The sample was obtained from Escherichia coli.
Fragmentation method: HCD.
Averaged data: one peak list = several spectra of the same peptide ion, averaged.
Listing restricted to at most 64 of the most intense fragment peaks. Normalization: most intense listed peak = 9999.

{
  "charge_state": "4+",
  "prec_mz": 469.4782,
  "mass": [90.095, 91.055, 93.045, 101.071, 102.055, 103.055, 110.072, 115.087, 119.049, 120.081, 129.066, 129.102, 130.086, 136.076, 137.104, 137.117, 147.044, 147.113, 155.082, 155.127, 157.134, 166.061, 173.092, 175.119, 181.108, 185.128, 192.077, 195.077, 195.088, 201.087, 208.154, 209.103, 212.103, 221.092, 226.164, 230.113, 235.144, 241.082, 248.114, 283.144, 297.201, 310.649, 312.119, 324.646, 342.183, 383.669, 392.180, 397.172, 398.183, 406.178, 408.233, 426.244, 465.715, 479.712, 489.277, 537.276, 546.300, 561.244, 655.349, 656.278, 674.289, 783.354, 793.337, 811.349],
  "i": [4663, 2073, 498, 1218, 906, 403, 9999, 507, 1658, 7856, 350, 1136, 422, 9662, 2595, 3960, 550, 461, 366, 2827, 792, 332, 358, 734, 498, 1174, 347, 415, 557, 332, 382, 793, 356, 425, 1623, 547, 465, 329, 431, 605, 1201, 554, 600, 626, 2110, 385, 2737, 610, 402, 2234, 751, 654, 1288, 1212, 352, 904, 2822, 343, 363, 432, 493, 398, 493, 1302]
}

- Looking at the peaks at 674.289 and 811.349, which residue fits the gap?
  The peaks are 137.060 apart, matching histidine (H) with residue mass 137.059.

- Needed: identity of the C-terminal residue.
  K, that is, lysine.

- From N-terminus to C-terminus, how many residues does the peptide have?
  17 residues.

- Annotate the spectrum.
  155.127	y1 +K[+8.0142]
226.164	y2 +A
297.201	y3 +A
426.244	y4 +E
655.349	y6 +TQ
221.092	b2 +YG
674.289	b7
811.349	b8 +H
406.178	b8^2
479.712	b9^2 +F
561.244	b10^2 +Y
137.117	y1-H2O
208.154	y2-H2O
408.233	y4-H2O
537.276	y5-NH3
656.278	b7-H2O
793.337	b8-H2O
397.172	b8-H2O^2
783.354	a8
129.066	internal GA
173.092	internal EA-CO
181.108	internal AH-CO
195.088	internal HG
201.087	internal EA
209.103	internal AH
212.103	internal TQ-H2O
230.113	internal TQ
101.071	imm(Q)
102.055	imm(E)
110.072	imm(H)
120.081	imm(F)
136.076	imm(Y)

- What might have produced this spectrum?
  YGAHGTSHFYVTQEAAK[+8.0142]
Assignment confidence: 0.99
Alternative assignments: none